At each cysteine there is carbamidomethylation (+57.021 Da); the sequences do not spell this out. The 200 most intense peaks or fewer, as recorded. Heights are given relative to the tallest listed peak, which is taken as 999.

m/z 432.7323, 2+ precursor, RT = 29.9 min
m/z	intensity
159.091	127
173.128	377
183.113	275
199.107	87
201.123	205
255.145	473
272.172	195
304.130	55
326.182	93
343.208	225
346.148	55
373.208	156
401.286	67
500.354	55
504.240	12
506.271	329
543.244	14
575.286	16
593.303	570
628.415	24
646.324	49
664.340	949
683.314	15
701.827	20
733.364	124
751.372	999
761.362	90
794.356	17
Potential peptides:
1) LSASYAPR 0.99
Mods: none; Elemental formula: C38H61N11O12; Theoretical neutral mass: 863.4501 Da; Mass error: -0.1 ppm; Explained intensity: 76%; Backbone bonds with an ion: 5 of 7; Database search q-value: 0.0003; Precursor neutral mass: 863.450 Da; Residues whose order the peaks leave open: A3-S4, P7-R8
Peak identities: 751.372 y7, 664.340 y6, 255.145 y2-NH3, 173.128 a2, 506.271 y4, 183.113 b2-H2O, 343.208 y3, 201.123 b2, 272.172 y2, 733.364 y7-H2O, 326.182 y3-NH3, 646.324 y6-H2O, 575.286 b6-H2O, 504.240 b5-H2O

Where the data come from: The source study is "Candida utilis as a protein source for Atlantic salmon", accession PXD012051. organism=Salmo salar. Recorded for this sample: material: blood plasma. Enzyme: trypsin. Note that the instrument was Q Exactive.